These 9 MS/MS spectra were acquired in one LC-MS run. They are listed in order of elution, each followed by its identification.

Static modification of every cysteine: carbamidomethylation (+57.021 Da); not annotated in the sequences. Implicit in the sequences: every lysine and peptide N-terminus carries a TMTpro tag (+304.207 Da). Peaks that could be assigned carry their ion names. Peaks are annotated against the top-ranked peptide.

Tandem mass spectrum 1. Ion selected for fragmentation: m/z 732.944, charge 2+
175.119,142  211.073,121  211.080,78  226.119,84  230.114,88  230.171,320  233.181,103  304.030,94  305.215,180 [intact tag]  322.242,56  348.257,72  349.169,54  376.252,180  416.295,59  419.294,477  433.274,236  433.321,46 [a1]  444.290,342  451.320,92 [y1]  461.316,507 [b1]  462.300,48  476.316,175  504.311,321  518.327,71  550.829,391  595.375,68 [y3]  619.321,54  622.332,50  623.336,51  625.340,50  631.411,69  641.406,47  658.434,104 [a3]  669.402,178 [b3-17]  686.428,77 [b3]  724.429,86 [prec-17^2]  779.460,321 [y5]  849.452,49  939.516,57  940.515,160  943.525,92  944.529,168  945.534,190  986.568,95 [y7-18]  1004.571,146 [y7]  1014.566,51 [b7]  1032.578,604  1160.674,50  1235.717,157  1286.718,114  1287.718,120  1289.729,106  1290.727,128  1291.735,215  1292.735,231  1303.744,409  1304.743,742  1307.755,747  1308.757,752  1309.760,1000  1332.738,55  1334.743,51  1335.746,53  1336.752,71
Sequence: RPQPSGSK (confidence 90%)
PTMs: only the fixed ones | Elemental formula: C51[13C]14H111N15[15N]4O18 | Measured neutral mass: 1463.873 Da | Residues the ladder does not order: P2-Q3, P4-S5, G6-S7

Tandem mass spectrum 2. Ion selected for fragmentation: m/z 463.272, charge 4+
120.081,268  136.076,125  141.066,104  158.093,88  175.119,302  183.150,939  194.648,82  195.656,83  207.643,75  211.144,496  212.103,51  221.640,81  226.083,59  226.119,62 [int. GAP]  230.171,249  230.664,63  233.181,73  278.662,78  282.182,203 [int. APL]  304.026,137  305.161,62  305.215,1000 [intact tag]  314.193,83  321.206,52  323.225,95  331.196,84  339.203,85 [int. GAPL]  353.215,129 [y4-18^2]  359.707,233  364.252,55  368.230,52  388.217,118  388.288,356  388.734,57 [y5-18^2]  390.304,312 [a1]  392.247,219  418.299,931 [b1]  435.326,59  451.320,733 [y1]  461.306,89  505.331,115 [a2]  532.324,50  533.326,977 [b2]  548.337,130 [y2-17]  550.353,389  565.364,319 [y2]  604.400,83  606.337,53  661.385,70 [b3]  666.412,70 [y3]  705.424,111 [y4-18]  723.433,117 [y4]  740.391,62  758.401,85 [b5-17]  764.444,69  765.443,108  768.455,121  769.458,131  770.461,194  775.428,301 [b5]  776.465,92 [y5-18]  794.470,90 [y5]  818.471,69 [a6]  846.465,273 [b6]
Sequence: LDQGGAPLAGTNK (confidence 99%)
PTMs: only the fixed ones | Elemental formula: C68[13C]14H138N18[15N]4O25 | Measured neutral mass: 1849.059 Da | Residues the ladder does not order: P7-L8

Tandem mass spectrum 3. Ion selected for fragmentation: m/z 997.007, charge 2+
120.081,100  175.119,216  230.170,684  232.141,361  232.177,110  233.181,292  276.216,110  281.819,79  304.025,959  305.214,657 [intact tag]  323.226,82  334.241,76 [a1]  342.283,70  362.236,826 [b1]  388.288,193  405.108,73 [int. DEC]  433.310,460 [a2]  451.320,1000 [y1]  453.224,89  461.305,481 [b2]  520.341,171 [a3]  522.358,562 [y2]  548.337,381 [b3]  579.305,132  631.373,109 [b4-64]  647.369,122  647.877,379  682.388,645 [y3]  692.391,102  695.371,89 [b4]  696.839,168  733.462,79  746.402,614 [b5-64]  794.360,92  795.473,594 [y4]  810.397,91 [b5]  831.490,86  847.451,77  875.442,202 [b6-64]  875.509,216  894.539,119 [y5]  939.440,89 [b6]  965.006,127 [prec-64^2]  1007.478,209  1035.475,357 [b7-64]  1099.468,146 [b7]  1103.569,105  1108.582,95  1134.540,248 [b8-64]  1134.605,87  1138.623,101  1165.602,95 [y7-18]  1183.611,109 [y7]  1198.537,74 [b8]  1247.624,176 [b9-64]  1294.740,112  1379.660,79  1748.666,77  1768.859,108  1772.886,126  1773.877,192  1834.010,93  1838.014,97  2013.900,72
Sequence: GVSM[Oxidation]DECVLCAK (confidence 99%)
PTMs: oxidation on M4 | Elemental formula: C70[13C]14H143N17[15N]4O27S3 | Measured neutral mass: 1991.999 Da | Residues the ladder does not order: none

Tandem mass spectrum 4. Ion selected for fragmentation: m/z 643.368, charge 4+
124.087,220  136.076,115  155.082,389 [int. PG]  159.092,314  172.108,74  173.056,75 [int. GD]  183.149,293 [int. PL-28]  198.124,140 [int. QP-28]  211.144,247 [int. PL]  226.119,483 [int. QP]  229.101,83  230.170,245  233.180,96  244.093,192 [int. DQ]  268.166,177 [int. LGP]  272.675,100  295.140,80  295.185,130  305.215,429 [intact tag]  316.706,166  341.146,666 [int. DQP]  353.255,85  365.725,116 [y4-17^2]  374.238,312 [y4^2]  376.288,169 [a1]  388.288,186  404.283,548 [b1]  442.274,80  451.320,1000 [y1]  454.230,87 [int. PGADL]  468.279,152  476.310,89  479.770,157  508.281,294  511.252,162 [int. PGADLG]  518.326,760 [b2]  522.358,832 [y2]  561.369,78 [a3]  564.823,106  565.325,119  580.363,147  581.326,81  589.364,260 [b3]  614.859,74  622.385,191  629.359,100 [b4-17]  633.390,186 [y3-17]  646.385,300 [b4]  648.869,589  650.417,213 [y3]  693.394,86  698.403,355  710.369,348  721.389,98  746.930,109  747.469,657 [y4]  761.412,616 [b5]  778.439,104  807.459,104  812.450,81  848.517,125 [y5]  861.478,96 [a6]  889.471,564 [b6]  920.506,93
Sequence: VNAGDQPGADLGPLITPQAK (confidence 99%)
PTMs: only the fixed ones | Elemental formula: C101[13C]14H190N26[15N]4O35 | Measured neutral mass: 2569.443 Da | Residues the ladder does not order: P7-I15

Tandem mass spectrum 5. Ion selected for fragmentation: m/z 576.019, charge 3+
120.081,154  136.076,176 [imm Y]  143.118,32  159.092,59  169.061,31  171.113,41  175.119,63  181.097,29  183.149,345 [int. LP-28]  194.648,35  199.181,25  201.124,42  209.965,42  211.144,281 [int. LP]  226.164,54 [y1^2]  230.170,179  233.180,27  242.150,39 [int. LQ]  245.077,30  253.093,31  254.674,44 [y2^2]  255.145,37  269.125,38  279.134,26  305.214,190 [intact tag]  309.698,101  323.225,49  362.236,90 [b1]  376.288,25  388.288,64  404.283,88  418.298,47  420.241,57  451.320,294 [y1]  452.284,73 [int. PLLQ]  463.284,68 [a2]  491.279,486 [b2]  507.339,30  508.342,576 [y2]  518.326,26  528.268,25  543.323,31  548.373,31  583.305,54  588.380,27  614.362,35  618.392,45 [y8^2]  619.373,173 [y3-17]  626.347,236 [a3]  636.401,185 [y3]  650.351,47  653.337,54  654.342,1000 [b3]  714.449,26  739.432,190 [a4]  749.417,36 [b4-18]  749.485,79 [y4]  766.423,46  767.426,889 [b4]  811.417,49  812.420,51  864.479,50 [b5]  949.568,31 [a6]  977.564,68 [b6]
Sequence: GEYLPLLQGK (confidence 99%)
PTMs: only the fixed ones | Elemental formula: C68[13C]14H134N14[15N]4O21 | Measured neutral mass: 1725.035 Da | Residues the ladder does not order: none

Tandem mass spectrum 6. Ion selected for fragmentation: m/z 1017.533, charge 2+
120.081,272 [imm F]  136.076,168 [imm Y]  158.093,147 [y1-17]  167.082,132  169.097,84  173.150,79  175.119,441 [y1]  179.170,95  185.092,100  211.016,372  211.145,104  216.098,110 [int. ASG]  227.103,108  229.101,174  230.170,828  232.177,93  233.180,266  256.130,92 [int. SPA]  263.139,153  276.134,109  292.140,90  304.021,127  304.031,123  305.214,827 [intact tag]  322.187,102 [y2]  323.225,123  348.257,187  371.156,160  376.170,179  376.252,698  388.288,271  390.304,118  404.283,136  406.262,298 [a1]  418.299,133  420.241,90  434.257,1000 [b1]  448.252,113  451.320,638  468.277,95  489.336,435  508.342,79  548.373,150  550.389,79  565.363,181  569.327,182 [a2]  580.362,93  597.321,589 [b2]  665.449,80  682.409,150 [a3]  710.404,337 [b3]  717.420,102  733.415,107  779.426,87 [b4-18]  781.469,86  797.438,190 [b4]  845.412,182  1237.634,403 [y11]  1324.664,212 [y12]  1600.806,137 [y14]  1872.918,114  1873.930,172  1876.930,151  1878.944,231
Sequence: EYLSPASGFQSLQFR (confidence 90%)
PTMs: only the fixed ones | Elemental formula: C87[13C]7H141N21[15N]2O27 | Measured neutral mass: 2033.051 Da | Residues the ladder does not order: P5-Q13

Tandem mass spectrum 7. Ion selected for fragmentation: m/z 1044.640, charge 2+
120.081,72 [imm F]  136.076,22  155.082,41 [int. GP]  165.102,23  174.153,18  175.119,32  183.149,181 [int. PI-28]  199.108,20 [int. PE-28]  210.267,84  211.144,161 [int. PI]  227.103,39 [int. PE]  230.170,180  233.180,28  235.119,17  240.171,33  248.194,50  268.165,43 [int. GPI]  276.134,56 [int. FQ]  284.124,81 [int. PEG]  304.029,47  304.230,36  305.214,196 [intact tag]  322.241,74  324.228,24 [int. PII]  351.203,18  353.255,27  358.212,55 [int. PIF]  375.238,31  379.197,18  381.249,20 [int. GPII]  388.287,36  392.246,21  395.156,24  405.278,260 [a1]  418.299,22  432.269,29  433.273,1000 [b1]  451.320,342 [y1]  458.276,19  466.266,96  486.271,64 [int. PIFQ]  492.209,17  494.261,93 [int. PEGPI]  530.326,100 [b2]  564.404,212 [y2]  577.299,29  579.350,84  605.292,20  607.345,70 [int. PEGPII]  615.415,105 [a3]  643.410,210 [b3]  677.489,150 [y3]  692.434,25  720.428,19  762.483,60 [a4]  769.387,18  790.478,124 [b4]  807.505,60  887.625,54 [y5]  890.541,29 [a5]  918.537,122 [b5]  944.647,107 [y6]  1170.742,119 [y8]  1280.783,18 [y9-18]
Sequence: QPIFQPEGPIILK (confidence 99%)
PTMs: only the fixed ones | Elemental formula: C87[13C]14H164N18[15N]4O24 | Measured neutral mass: 2087.265 Da | Residues the ladder does not order: P6-E7, P9-I10

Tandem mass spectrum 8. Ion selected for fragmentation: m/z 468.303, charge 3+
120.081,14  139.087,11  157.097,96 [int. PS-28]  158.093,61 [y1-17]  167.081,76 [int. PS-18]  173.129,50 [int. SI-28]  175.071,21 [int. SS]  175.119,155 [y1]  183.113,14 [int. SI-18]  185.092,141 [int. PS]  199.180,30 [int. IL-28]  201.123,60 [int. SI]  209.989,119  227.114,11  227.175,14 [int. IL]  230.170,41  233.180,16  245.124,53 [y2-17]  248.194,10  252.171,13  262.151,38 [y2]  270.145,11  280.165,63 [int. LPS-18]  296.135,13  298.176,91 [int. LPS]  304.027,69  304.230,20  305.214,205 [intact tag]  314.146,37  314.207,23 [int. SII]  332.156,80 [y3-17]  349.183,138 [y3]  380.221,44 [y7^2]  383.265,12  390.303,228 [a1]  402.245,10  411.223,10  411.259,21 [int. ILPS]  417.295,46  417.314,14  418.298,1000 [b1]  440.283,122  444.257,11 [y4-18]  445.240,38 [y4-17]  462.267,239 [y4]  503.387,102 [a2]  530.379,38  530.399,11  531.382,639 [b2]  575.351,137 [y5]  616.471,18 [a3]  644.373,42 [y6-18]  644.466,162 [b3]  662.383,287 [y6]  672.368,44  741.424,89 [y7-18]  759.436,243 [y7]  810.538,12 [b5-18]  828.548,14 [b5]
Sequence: LILPSIISSR (confidence 99%)
PTMs: only the fixed ones | Elemental formula: C58[13C]7H116N14[15N]2O17 | Measured neutral mass: 1401.887 Da | Residues the ladder does not order: none

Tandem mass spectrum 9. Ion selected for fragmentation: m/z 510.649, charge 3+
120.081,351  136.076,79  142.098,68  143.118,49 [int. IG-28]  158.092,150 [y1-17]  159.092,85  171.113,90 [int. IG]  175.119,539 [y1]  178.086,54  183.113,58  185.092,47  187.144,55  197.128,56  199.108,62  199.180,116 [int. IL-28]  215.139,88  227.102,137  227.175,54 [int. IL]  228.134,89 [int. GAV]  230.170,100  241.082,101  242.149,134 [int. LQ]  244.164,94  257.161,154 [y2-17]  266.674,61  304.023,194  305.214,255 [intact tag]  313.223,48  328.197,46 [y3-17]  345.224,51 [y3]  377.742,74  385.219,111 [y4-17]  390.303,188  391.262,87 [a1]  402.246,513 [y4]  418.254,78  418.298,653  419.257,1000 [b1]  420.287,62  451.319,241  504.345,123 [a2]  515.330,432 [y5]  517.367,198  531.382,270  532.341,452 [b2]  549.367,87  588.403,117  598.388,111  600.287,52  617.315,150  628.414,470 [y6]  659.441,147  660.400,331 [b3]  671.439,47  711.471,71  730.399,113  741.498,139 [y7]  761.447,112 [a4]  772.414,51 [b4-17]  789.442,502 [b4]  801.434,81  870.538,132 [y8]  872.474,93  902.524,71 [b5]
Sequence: NLQEILIGAVR (confidence 99%)
PTMs: only the fixed ones | Elemental formula: C62[13C]7H121N17[15N]2O19 | Measured neutral mass: 1528.925 Da | Residues the ladder does not order: A9-V10

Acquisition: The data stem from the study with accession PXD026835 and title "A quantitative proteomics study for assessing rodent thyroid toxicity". Sample origin: Rattus norvegicus. Conditions of this sample: strain: Wistar (RjHan:WI), male; material: liver; fraction: 1. Digestion enzyme: trypsin. MS instrument: Q Exactive HF | fragmentation: HCD.